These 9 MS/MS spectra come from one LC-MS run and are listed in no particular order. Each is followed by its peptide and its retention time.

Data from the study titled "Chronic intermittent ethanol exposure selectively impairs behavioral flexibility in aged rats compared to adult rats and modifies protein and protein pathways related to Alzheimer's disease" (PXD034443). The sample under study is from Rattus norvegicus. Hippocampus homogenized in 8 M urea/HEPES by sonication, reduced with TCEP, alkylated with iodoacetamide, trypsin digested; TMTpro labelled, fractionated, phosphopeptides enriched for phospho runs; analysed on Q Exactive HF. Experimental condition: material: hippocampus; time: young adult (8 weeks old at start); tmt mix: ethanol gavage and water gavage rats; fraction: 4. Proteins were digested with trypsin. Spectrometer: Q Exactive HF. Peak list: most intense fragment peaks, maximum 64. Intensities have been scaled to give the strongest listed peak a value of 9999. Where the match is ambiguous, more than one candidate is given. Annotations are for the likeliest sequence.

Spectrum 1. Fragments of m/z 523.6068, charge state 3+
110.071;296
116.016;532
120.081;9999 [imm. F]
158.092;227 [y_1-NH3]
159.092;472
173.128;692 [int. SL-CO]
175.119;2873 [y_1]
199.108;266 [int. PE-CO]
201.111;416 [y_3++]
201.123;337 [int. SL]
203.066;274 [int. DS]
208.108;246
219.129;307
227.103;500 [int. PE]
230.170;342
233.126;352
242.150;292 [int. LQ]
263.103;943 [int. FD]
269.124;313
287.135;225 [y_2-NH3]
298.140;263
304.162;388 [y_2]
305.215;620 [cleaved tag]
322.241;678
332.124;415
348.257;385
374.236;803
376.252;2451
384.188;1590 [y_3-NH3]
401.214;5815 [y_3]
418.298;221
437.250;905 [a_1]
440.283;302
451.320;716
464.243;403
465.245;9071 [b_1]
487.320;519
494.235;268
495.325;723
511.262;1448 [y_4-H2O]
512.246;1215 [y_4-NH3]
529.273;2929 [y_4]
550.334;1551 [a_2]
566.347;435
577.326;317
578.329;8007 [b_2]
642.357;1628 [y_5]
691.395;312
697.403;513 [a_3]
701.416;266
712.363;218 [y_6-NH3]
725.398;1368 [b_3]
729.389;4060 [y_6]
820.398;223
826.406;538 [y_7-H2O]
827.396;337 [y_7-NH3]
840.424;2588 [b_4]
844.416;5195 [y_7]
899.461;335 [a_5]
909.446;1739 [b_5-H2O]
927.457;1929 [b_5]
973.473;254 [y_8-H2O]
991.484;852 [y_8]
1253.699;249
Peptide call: (tmtpro)-C(cam)LFDSLQPER (almost certain, 99%)
Recorded at 80.3 min

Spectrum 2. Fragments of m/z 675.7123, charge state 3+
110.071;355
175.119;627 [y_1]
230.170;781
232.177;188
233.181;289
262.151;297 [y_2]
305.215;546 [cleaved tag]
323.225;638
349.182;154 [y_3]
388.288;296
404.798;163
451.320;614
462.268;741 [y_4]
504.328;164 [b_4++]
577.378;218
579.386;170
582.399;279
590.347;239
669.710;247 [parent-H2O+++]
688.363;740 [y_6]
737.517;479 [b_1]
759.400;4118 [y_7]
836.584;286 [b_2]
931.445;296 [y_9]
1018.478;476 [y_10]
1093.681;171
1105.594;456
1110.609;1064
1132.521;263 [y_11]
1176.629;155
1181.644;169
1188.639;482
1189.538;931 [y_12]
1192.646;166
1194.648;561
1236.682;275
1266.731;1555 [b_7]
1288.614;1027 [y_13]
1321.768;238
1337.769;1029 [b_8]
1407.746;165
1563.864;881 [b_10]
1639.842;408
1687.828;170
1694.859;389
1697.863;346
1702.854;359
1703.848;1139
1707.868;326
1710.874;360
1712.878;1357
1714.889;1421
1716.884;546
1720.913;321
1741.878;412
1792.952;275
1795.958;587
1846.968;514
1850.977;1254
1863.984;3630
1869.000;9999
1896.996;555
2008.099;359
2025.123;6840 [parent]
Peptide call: (tmtpro)-K(tmtpro)VGNSGDAPELSSR (almost certain, 99%)
Recorded at 41.6 min

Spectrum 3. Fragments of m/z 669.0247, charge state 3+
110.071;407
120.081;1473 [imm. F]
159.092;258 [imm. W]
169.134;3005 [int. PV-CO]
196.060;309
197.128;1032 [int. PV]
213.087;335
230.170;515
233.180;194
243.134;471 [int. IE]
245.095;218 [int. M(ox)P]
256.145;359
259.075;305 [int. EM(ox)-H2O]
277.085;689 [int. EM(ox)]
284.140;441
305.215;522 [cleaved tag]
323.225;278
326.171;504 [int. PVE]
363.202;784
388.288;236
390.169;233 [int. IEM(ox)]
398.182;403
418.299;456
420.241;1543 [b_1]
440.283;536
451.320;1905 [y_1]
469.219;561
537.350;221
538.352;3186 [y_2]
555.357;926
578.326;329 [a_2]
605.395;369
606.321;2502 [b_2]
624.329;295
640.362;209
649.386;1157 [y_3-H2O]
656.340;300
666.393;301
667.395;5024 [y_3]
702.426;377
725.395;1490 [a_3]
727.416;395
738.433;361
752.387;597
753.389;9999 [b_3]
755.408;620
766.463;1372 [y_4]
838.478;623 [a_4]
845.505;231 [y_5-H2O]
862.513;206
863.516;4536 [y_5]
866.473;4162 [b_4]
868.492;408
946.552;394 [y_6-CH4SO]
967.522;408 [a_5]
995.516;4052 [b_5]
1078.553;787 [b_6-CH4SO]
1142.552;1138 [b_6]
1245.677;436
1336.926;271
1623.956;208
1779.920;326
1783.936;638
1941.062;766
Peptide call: (tmtpro)-DWFIEM(ox)PVESK(tmtpro) (almost certain, 99%)
Recorded at 90.2 min

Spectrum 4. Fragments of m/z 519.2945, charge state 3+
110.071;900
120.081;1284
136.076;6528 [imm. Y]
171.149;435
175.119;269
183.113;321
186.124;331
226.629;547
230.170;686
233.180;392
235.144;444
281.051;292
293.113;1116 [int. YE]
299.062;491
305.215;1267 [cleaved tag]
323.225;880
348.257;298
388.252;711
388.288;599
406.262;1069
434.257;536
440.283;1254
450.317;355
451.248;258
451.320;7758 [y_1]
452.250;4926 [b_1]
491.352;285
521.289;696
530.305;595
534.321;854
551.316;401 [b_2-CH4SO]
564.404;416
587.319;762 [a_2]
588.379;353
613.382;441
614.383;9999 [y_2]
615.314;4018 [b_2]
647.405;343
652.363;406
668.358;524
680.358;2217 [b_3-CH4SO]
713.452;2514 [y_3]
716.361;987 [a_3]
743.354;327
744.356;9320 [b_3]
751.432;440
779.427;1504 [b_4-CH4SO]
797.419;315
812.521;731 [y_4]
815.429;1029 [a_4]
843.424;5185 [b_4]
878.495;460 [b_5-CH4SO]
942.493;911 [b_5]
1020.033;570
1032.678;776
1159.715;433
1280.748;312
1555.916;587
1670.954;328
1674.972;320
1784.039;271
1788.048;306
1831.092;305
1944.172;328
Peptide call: (tmtpro)-M(ox)YEVVYK(tmtpro) (almost certain, 99%)
Recorded at 65.1 min

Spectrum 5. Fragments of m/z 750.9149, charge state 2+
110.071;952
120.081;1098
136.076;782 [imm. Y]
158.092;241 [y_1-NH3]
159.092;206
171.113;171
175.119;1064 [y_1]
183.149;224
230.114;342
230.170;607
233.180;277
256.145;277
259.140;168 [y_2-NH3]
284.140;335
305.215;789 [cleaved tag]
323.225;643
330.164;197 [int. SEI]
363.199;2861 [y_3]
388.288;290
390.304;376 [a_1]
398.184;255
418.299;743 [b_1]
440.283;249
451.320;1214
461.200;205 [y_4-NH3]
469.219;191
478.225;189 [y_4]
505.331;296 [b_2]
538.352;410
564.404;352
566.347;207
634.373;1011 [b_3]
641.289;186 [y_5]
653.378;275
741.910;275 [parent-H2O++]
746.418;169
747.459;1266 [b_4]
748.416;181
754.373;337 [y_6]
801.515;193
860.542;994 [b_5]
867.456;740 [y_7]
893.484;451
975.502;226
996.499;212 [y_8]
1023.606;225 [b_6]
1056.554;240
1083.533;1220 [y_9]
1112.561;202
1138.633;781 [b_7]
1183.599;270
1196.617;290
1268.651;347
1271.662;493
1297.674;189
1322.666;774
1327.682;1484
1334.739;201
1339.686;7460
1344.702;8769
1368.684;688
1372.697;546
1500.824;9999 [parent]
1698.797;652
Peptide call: (tmtpro)-LSEILYDSTR (almost certain, 99%)
Recorded at 87.5 min

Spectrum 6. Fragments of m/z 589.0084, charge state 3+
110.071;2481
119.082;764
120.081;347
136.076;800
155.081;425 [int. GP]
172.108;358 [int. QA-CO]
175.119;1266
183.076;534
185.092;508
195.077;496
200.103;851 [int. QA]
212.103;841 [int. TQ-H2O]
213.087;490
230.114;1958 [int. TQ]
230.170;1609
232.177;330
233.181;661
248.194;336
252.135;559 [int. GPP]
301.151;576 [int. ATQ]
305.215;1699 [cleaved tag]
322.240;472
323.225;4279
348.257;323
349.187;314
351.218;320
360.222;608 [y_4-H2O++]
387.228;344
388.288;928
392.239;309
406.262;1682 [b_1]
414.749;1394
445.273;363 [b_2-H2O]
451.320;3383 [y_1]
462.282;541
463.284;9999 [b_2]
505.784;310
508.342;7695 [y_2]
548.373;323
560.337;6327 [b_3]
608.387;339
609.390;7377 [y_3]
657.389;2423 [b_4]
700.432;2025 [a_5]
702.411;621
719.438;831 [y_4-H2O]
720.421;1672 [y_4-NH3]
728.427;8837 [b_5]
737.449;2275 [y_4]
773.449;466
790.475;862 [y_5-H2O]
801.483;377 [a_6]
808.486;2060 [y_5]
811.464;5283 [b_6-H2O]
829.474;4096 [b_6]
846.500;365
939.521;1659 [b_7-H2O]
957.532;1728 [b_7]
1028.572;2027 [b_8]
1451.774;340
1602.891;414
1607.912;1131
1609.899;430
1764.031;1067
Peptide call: (tmtpro)-TGPPATQAQTGK(tmtpro) (almost certain, 99%)
Recorded at 39.6 min

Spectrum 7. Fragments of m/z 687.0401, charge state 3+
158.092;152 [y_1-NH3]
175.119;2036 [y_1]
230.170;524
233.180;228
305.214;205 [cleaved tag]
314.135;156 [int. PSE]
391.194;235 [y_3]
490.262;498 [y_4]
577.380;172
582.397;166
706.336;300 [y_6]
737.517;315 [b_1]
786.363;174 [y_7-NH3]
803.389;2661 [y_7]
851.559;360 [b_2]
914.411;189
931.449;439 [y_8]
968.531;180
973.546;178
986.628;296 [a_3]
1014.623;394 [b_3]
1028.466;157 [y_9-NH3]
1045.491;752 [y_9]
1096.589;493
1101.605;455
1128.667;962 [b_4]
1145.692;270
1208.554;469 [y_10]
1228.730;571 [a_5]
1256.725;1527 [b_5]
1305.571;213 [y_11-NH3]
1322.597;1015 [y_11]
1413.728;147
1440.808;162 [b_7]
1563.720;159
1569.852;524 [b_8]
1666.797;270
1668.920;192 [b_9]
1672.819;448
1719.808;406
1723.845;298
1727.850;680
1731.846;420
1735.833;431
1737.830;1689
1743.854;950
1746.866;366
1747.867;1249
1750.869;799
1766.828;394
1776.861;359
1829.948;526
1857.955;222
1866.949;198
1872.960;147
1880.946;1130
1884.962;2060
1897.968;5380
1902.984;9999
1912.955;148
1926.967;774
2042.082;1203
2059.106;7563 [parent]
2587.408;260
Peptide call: (tmtpro)-K(tmtpro)NYNQPSEVTDR (almost certain, 99%)
Recorded at 35.8 min

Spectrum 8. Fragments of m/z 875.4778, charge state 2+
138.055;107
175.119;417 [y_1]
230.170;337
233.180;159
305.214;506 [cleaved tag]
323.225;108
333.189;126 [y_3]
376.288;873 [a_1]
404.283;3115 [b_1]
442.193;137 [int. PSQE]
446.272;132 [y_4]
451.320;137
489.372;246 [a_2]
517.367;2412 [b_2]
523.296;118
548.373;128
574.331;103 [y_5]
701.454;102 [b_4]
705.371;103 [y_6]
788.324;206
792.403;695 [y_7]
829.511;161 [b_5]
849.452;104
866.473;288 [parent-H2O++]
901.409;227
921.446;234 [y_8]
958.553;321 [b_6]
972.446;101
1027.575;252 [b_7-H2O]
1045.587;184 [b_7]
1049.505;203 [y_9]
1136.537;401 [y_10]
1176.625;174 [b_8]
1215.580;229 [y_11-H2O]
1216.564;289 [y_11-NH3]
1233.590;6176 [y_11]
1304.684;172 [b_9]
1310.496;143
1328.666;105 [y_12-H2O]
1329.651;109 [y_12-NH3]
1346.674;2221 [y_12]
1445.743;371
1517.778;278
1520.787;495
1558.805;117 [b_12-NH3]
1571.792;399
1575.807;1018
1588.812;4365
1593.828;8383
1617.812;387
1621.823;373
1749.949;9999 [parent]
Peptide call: (tmtpro)-VIPSQESMQLASR (almost certain, 99%)
Recorded at 70.3 min

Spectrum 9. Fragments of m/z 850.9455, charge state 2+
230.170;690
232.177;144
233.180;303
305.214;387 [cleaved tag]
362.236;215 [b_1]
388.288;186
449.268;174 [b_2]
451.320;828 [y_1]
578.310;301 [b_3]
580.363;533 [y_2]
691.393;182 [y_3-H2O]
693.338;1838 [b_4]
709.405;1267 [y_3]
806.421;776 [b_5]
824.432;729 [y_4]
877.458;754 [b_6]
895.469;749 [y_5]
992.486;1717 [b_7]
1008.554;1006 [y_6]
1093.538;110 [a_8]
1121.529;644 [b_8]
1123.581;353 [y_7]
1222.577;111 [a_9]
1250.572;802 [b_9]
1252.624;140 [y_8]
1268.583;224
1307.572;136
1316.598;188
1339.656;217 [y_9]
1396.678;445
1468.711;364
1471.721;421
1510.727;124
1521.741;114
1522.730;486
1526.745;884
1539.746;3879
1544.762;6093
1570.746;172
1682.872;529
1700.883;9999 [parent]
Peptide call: (tmtpro)-GSEDLADEEK(tmtpro) (almost certain, 99%)
Recorded at 48.8 min